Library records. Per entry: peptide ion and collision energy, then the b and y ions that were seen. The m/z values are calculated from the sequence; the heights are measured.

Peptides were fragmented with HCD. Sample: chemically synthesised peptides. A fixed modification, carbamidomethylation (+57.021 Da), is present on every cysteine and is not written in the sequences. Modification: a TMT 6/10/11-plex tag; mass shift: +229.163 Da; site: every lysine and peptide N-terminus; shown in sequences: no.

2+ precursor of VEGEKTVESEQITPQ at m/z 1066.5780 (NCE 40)
147.076  430 y1
244.129  999 y2
329.239  170 b1
345.177  100 y3
458.281  180 b2
515.303  50 b3
601.363  140 b7^2+
644.345  110 b4
665.885  360 b8^2+
709.401  240 b9^2+
773.922  460 b10^2+
837.951  370 b11^2+
894.493  20 b12^2+
1001.603  90 b5
1102.651  70 b6
1201.719  50 b7
1330.762  70 b8
1417.794  30 b9
1546.836  40 b10
1674.875  20 y13

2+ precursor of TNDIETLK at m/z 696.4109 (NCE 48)
331.218  230 b1
376.276  390 y1
445.261  130 b2
489.360  110 y2
560.288  999 b3
590.407  90 y3
673.372  90 b4
719.450  50 y4
802.414  130 b5
832.534  30 y5
903.462  20 b6

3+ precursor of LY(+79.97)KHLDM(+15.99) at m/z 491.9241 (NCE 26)
166.053  263 y1
281.080  403 y2
394.164  140 y3
472.275  140 b3^2+
531.223  35 y4
540.804  999 b4^2+
597.346  684 b5^2+
654.859  544 b6^2+

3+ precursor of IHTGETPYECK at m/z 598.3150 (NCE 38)
240.660  180 b2^2+
268.657  50 y2^2+
291.184  160 b3^2+
319.695  320 b4^2+
343.254  300 b1
376.276  500 y1
384.216  450 b5^2+
414.710  30 y4^2+
434.740  200 b6^2+
463.236  240 y5^2+
480.313  500 b2
483.266  60 b7^2+
513.760  30 y6^2+
536.306  999 y2
564.798  20 b8^2+
581.361  170 b3
638.382  130 b4
665.349  919 y3
767.425  440 b5
828.412  470 y4
868.473  170 b6
925.465  430 y5
1026.513  30 y6

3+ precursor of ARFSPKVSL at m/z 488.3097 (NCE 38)
132.102  377 y1
219.134  999 y2
229.158  910 b2^2+
301.207  178 b1
302.692  222 b3^2+
318.202  44 y3
346.208  377 b4^2+
386.760  67 y5^2+
394.734  22 b5^2+
430.276  178 y6^2+
457.308  89 b2
573.363  333 b6^2+
581.861  67 y8^2+
604.377  44 b3
622.898  111 b7^2+
666.414  44 b8^2+
675.460  67 y4
691.409  67 b4
772.513  355 y5
788.462  155 b5
859.545  89 y6
1006.613  67 y7

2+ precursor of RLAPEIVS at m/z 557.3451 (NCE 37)
106.050  10 y1
205.118  90 y2
334.226  40 b4^2+
386.271  30 b1
398.748  999 b5^2+
455.290  470 b6^2+
504.824  260 b7^2+
570.393  30 b3
796.488  350 b5
909.572  160 b6

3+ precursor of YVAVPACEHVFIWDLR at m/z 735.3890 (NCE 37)
175.119  160 y1
288.203  999 y2
393.234  110 b1
403.230  30 y3
492.302  160 b2
543.298  30 y8^2+
563.339  529 b3
589.309  70 y4
628.818  420 b9^2+
662.407  969 b4
678.353  160 b10^2+
687.835  20 y10^2+
702.393  100 y5
751.887  110 b11^2+
759.460  20 b5
771.880  40 y12^2+
808.429  30 b12^2+
830.497  140 b6
849.462  470 y6
948.530  270 y7
958.982  30 b14^2+
990.528  60 b7
1085.589  120 y8
1119.571  250 b8
1214.632  50 y9
1374.662  30 y10
1445.699  20 y11
1542.752  70 y12

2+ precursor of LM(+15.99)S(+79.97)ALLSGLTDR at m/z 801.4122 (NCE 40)
175.119  999 y1
290.146  90 y2
343.254  559 b1
391.194  50 y3
490.290  60 b2
504.278  30 y4
561.299  130 y5
648.331  180 y6
761.415  320 y7
841.409  40 b5
874.499  100 y8
945.536  150 y9
1041.525  60 b7

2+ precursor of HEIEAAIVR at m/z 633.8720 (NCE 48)
175.119  999 y1
274.187  140 y2
367.229  480 b1
369.703  420 b4^2+
387.271  80 y3
405.221  240 b5^2+
458.309  80 y4
496.272  749 b2
497.282  110 b7^2+
529.346  320 y5
609.356  260 b3
658.388  90 y6
738.398  529 b4
771.472  160 y7
809.435  430 b5
880.473  230 b6
900.515  120 y8

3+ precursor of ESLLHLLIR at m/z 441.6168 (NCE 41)
175.119  555 y1
288.203  125 y2
326.219  83 y5^2+
359.213  319 b1
401.287  375 y3
405.240  42 b5^2+
446.245  999 b2
514.371  624 y4
559.329  833 b3
651.430  250 y5
672.413  402 b4
764.514  42 y6
809.472  14 b5

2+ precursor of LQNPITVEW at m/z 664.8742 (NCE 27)
205.097  409 y1
334.140  227 y2
433.208  45 y3
471.313  79 b2
534.256  34 y4
585.356  931 b3
682.409  57 b4
795.493  885 b5
896.540  954 b6
995.609  772 b7
1124.651  999 b8